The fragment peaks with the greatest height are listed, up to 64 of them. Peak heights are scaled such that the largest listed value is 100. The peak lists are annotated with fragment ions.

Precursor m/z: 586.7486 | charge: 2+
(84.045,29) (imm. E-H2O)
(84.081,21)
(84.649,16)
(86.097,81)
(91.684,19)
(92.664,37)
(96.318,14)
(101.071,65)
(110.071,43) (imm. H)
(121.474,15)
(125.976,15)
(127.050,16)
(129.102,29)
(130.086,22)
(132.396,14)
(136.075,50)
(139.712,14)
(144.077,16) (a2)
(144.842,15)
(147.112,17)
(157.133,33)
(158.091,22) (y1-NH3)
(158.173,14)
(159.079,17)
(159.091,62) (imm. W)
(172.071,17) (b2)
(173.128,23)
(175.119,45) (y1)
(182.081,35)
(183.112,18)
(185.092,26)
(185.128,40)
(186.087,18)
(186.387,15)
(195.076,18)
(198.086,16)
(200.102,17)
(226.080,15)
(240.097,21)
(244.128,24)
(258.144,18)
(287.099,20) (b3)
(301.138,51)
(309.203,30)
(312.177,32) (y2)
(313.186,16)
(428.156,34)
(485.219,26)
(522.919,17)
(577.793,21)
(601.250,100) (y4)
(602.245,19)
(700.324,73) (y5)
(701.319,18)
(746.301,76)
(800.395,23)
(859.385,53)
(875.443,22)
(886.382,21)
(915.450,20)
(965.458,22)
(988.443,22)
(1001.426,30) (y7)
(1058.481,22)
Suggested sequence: GNDWVC(cam)EHR, confident
PTMs: carbamidomethylation on C6; Theoretical neutral mass: 1171.4829 Da; Mass error: -0.2 ppm; Intensity explained: 27%; Bond coverage: 6 of 8; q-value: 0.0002; Observed mass: 1171.483 Da; Specificity: one end was not made by the enzyme

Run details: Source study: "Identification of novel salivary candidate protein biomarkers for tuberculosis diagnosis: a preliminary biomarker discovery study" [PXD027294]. Organism of origin: Homo sapiens. Sample details: material: saliva. Peptides were produced with trypsin as the protease. Acquired on Q Exactive with HCD.